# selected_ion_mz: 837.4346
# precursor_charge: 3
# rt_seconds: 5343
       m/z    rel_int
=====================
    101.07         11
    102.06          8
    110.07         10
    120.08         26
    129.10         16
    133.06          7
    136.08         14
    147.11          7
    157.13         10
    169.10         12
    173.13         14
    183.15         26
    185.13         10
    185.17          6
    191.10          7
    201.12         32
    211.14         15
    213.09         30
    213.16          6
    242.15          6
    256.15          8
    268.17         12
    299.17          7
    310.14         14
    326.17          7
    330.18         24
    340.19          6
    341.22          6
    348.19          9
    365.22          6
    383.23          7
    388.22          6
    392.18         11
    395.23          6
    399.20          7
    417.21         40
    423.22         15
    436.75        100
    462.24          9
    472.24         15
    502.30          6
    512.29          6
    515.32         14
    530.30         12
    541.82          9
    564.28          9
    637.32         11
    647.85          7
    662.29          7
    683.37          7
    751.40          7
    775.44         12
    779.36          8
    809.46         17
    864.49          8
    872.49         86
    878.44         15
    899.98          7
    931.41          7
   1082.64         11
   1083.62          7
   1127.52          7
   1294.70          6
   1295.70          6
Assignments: y8++ = 436.75, y8+ = 872.49, y4-NH3++ = 201.12, y1-H2O+ = 129.10, PDPL internal = 423.22, y5+ = 515.32, immonium Y = 136.08, PDP internal = 310.14, y7+ = 775.44, y10+ = 1082.64, b2+ = 185.13, a2+ = 157.13, y10++ = 541.82, immonium E = 102.06, y1+ = 147.11, LTAP internal = 383.23, DPL internal = 326.17, y12++ = 647.85, y13++ = 683.37, b9+ = 931.41, y12+ isotope = 1295.70, b3+ = 242.15, y7++ = 388.22, y12+ = 1294.70
Leading candidate: ALGC[Carbamidomethyl]TLAEDLTAPDPLPPYPASIK (highly likely)
Elemental formula: C113H180N26O36S
Error: +1.8 ppm
Precursor neutral mass: 2509.282 Da

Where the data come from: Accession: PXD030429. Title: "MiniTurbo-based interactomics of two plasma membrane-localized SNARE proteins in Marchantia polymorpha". The biological source of the sample is Marchantia polymorpha. Peptides were generated by digestion with trypsin. Spectra were acquired by HCD fragmentation; the instrument was Q Exactive.